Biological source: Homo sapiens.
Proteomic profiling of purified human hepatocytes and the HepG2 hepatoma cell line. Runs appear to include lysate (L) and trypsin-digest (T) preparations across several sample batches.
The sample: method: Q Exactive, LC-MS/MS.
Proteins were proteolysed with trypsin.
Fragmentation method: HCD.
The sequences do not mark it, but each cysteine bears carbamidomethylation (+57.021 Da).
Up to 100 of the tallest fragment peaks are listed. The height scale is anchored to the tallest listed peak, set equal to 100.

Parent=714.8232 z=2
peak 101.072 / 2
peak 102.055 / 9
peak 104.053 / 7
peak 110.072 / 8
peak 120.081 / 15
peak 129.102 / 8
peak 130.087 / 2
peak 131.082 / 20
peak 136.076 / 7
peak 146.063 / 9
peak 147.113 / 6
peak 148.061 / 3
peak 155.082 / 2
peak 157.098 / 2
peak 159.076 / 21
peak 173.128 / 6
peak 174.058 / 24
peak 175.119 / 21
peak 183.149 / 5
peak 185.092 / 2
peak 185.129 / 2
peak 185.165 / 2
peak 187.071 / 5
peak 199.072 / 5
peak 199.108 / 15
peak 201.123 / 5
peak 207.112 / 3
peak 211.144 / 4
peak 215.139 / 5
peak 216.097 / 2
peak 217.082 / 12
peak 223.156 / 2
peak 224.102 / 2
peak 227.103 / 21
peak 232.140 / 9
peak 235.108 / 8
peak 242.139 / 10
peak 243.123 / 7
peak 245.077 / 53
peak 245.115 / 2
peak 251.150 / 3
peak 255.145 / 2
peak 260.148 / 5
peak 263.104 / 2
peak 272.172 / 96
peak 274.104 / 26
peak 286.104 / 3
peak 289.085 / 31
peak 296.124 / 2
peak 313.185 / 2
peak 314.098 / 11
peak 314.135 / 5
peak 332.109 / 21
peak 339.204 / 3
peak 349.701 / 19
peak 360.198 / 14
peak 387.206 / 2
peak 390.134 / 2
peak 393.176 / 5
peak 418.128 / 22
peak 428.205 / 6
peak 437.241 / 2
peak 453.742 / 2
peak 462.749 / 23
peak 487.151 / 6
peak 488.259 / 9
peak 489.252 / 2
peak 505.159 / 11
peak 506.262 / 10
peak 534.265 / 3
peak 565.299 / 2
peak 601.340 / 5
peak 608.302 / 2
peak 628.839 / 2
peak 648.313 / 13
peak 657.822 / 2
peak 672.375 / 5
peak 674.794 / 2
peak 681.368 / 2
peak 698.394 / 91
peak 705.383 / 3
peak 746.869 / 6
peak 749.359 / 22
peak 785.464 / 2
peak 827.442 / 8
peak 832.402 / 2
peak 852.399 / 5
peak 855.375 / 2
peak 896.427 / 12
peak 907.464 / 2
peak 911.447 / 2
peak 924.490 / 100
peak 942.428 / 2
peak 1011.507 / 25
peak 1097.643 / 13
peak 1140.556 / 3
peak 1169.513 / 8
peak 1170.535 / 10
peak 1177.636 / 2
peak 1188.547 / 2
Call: [Acetyl]-MDESPEPLQQGR, 99%
Formula: C58H93N17O23S
Calculated monoisotopic mass: 1427.6351 Da
Bond coverage: 11 of 11
Observed mass: 1427.632 Da
Residues whose order the peaks leave open: none
Ion assignments: y1 +R at 175.119, y2 +G at 232.140, y3 +Q at 360.198, y4 +Q at 488.259, y5 +L at 601.340, y6 +P at 698.394, y6^2+ at 349.701, y7 +E at 827.442, y8 +P at 924.490, y8^2+ at 462.749, y9^2+ +S at 506.262, y10 +E at 1140.556, b1 +[Acetyl]-M at 174.058, b2 +D at 289.085, b3 +E at 418.128, b4 +S at 505.159, y6-NH3 at 681.368, y8-NH3 at 907.464, y8-H2O^2+ at 453.742, b4-H2O at 487.151, a1 at 146.063, a3 at 390.134, internal SP-CO at 157.098, internal PL-CO at 183.149, internal SP at 185.092, internal ES-H2O at 199.072, internal PE-CO at 199.108, internal PL at 211.144, internal ES at 217.082, internal PE at 227.103, internal DE at 245.077, internal ESP-H2O at 296.124, internal DES-H2O at 314.098, internal ESP at 314.135, internal DES at 332.109, internal PLQ at 339.204, internal PEPL at 437.241, internal PEPLQ at 565.299, immonium Q at 101.072, immonium E at 102.055, immonium M at 104.053